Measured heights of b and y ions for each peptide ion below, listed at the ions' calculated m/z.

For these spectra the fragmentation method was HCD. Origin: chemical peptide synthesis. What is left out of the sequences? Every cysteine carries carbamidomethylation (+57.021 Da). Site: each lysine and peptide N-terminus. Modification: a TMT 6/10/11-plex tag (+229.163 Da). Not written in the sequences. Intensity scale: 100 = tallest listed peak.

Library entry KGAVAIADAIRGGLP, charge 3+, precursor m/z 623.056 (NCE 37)
- 116.071 [27.0] y1
- 229.155 [6.0] y2
- 294.218 [7.0] b1^2
- 322.728 [8.0] b2^2
- 358.247 [46.0] b3^2
- 407.781 [63.0] b4^2
- 443.300 [100.0] b5^2
- 499.299 [4.0] y5
- 499.842 [35.0] b6^2
- 535.360 [15.0] b7^2
- 587.428 [2.0] b1
- 592.874 [66.0] b8^2
- 612.383 [7.0] y6
- 628.392 [43.0] b9^2
- 683.420 [44.0] y7
- 684.934 [8.0] b10^2
- 715.487 [6.0] b3
- 798.447 [24.0] y8
- 814.555 [8.0] b4
- 820.006 [11.0] b13^2
- 869.484 [38.0] y9
- 876.548 [7.0] b14^2
- 885.592 [8.0] b5
- 982.568 [19.0] y10
- 998.676 [3.0] b6
- 1053.605 [23.0] y11
- 1152.674 [6.0] y12
- 1280.732 [5.0] y14

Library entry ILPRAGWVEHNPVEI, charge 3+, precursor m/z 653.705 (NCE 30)
- 132.102 [1.6] y1
- 261.145 [3.3] y2
- 343.254 [3.3] b1
- 457.266 [16.4] y4
- 561.853 [1.6] b8^2
- 571.309 [1.6] y5
- 626.374 [29.5] b9^2
- 694.904 [49.2] b10^2
- 751.925 [100.0] b11^2
- 800.451 [3.3] b12^2
- 849.986 [4.9] b13^2
- 1251.741 [1.6] b9

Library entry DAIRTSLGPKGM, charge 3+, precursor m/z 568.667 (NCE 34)
- 150.058 [8.9] y1
- 207.080 [13.3] y2
- 331.199 [31.1] y4^2
- 343.213 [48.9] b4^2
- 345.197 [84.4] b1
- 359.710 [31.1] y5^2
- 393.737 [11.1] b5^2
- 416.234 [55.6] b2
- 437.253 [20.0] b6^2
- 493.795 [11.1] b7^2
- 522.306 [20.0] b8^2
- 529.318 [55.6] b3
- 564.338 [28.9] y3
- 570.832 [6.7] b9^2
- 644.884 [6.7] y10^2
- 661.390 [60.0] y4
- 680.403 [68.9] y11^2
- 685.419 [6.7] b4
- 718.412 [100.0] y5
- 831.496 [15.6] y6
- 873.499 [2.2] b6
- 918.528 [11.1] y7
- 986.583 [2.2] b7
- 1019.576 [11.1] y8
- 1043.605 [4.4] b8

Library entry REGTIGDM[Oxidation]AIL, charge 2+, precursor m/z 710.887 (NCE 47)
- 132.102 [1.0] y1
- 245.186 [1.0] y2
- 386.271 [3.0] b1
- 393.737 [1.0] b5^2
- 422.248 [4.0] b6^2
- 479.761 [100.0] b7^2
- 553.279 [3.0] b8^2
- 673.383 [1.0] b4
- 843.489 [2.0] b6
- 958.516 [14.0] b7

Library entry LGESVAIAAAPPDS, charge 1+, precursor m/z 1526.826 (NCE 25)
- 415.182 [10.0] y4
- 529.318 [2.0] b3
- 616.350 [1.0] b4
- 715.419 [6.0] b5
- 786.456 [10.0] b6
- 899.540 [21.0] b7
- 970.577 [17.0] b8
- 1041.614 [31.0] b9
- 1112.651 [100.0] b10
- 1209.704 [1.0] b11
- 1421.784 [2.0] b13